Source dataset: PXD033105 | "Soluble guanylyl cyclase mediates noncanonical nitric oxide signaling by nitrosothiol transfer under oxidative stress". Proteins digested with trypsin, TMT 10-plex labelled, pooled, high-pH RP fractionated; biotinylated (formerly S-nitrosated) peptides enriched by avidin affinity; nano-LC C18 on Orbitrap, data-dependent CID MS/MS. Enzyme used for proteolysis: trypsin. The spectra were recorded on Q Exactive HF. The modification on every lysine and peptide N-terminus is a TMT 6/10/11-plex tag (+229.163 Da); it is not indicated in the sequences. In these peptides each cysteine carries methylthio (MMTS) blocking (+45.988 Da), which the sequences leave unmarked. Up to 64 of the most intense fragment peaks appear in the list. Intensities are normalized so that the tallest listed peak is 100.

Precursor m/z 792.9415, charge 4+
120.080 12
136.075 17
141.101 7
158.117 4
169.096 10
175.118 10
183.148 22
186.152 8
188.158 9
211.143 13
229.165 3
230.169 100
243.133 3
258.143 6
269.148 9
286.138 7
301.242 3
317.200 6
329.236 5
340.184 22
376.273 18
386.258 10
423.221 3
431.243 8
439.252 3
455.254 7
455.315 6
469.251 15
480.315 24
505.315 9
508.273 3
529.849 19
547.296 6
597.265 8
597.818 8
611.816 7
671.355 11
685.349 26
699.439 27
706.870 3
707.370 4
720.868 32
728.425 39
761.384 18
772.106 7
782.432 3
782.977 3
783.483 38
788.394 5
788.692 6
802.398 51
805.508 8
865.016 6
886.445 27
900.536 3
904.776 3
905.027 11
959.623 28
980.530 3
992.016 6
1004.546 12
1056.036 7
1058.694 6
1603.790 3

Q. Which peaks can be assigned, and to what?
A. y1 +K (376.273), y2 +E (505.315), y4 +PK (959.623), y4^2 (480.315), y5 +V (1058.694), y5^2 (529.849), y8^2 +PLE (699.439), y10^2 +PA (783.483), y11^2 +Y (865.016), y12^2 +A (900.536), b1 +S (317.200), b2 +N (431.243), b4^2 +CK (469.251), b7^2 +PST (611.816), b8^2 +F (685.349), b9^2 +A (720.868), b10 +Y (1603.790), b10^2 (802.398), b12^2 +PA (886.445), b15^2 +PLE (1056.036), prec-NH3^4 (788.692), internal PA-CO (141.101), internal PA (169.096), internal PL-CO (183.148), internal PL (211.143), internal LE (243.133), internal PST (286.138), internal PLE (340.184), internal PLEV (439.252), internal KP (455.315), internal PAPLE (508.273), immonium F (120.080), immonium Y (136.075), whole tag (230.169)

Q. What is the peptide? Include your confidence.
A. SNCKPSTFAYPAPLEVPKEK
Match confidence: almost certain

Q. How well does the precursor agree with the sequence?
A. From the calculated m/z, 792.9456, an error of -5.2 ppm follows.

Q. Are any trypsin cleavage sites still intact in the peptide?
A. Missed after K18; count 1.